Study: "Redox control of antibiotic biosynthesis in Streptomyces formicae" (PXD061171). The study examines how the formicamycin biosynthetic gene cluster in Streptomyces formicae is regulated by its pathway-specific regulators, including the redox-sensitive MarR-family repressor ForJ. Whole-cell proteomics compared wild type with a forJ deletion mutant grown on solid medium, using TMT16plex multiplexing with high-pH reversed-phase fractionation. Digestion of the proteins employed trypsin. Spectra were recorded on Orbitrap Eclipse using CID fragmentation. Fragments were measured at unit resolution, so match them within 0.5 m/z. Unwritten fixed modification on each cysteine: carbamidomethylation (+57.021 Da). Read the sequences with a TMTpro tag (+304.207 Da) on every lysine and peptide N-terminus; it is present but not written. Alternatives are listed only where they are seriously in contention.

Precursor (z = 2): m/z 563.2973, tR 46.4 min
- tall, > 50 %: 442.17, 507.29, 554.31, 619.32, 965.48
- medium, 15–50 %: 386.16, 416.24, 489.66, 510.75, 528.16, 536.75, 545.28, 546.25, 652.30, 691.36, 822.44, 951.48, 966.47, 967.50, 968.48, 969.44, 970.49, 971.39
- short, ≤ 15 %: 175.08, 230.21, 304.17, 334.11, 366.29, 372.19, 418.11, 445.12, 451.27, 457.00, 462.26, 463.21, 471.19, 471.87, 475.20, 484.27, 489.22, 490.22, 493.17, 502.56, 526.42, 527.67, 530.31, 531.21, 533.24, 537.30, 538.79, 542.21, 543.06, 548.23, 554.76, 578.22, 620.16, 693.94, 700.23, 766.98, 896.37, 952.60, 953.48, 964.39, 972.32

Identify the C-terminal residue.
It is arginine (R).

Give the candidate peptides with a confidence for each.
SDALMER - fairly high, 95%

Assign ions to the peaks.
175.08 y1+; 304.17 y2+; 548.23 y4+; 619.32 y5+; 507.29 b2+; 578.22 b3+; 691.36 b4+; 822.44 b5+; 951.48 b6+; 418.11 y3-NH3+; 530.31 y4-H2O+; 531.21 y4-NH3+; 489.22 b2-H2O+; 490.22 b2-NH3+; 554.31 prec-H2O++; 620.16 y5+ iso1; 952.60 b6+ iso1

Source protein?
dTDP-4-dehydrohamnose 3,5-epimerase (KY5_0149c, A0A291Q0Z1), residues 332 to 338.

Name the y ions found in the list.
y1, y2, y4 and y5.